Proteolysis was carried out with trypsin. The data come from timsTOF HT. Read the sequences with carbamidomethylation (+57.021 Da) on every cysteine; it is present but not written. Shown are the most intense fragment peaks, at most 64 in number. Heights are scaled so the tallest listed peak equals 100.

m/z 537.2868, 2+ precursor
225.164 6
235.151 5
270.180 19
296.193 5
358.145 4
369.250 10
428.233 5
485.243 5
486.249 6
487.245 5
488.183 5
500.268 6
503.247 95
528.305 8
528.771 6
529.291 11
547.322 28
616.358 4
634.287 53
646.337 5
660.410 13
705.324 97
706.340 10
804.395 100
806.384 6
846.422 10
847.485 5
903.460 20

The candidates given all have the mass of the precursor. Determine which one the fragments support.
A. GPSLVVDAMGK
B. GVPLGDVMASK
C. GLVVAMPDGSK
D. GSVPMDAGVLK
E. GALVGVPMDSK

Pick C, GLVVAMPDGSK.

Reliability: 99%
Annotation: 804.395 (y8), 705.324 (y7), 503.247 (y5), 634.287 (y6), 903.460 (y9), 270.180 (b3), 369.250 (b4), 500.268 (y10-NH3(2+)), 528.771 (precursor-NH3(2+))